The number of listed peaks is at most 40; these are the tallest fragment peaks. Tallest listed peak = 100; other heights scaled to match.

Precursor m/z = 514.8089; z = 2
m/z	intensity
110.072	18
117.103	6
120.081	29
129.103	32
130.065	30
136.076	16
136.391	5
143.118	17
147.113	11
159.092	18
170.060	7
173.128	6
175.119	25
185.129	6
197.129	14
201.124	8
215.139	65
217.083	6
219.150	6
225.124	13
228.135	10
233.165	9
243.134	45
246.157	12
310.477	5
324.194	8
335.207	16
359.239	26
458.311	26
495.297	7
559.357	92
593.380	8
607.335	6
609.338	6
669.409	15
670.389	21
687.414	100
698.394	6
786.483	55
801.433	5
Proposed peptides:
  ELVQTVLAR (prob. 0.99)
PTMs: none | Molecular formula: C45H81N13O14 | Precursor error: +0.6 ppm | Bond coverage: 7 of 8 | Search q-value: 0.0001 | Source protein: AP-1 complex subunit sigma-2 (Ap1s2, Q9DB50) | Species: Mus musculus | Residues whose order the peaks leave open: E1-L2
What each peak is:
  687.414 y6
  559.357 y5
  215.139 a2
  786.483 y7
  243.134 b2
  458.311 y4
  359.239 y3
  175.119 y1
  335.207 y6-H2O++
  669.409 y6-H2O
  225.124 b2-H2O
  246.157 y2
  228.135 internal VQ
  324.194 b3-H2O
  201.124 internal TV
  173.128 internal TV-CO
  185.129 internal LA

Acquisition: Sample from Mus musculus. The proteins had been digested by trypsin. Acquisition details: instrument Orbitrap Exploris 480, fragmentation HCD.